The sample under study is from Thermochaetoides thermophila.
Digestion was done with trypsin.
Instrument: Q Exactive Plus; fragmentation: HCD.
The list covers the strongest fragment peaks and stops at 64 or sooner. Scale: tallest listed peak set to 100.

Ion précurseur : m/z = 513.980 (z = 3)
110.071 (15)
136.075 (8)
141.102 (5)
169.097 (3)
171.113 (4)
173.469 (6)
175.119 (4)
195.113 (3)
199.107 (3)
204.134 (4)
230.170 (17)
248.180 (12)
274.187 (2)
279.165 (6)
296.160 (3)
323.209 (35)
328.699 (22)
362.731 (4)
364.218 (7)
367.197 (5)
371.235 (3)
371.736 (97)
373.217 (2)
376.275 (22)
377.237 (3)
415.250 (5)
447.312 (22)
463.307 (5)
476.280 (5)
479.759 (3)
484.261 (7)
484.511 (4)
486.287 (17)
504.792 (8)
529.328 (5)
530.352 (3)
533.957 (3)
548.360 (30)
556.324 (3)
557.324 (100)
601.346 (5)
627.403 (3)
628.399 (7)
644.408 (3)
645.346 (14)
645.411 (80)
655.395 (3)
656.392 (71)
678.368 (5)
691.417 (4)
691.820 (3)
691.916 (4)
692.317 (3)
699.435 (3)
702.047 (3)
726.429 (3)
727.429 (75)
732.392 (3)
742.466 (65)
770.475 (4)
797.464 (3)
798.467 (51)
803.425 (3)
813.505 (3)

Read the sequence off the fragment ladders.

The precursor at m/z 513.980 with charge 3+ has a neutral mass of 1538.918 Da.

y ladder, read from the C-terminal end, beginning with water plus a proton (19.018):
y1 376.275: +357.257 = K(+229.16)
y2 447.312: +71.037 = A
y3 548.360: +101.048 = T
y4 645.411: +97.051 = P
y5 742.466: +97.055 = P
y6 813.505: +71.039 = A
Taking the last y ion from MH+ leaves 726.42 = an unassigned stretch

b ions in order from the N-terminus, measured from a proton (1.007):
b ion 415.250: +414.243 = possibly A + N, or G + Q, after taking off the terminal +229.16
b ion 486.287: +71.037 = A
b ion 557.324: +71.037 = A
b ion 656.392: +99.068 = V
b ion 727.429: +71.037 = A
b ion 798.467: +71.038 = A

The steps fix [414.243]AAVAAPPTAK[+229.1629], where a mass stands for residues that they leave open.

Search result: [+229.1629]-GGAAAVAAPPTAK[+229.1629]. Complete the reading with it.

414.243 Da is [+229.1629]-GGA, whose residues add up to 414.243.
Calculated mass 1538.919 Da; observed 1538.918 Da.

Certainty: 99%
Peak assignments: int AP-CO = 141.102; int AP = 169.097; int AV = 171.113; int PP = 195.113; int PT = 199.107; tag ion = 230.170; int PPT = 296.160; y4++ = 323.209; y5-H2O++ = 362.731; int APPT = 367.197; y5++ = 371.736; y1 = 376.275; b3 = 415.250; y2 = 447.312; b4 = 486.287; a5 = 529.328; y3-H2O = 530.352; y3 = 548.360; b5 = 557.324; y4-H2O = 627.403; a6 = 628.399; y4 = 645.411; b6 = 656.392; a7 = 699.435; b7 = 727.429; y5 = 742.466; a8 = 770.475; b8 = 798.467; y6 = 813.505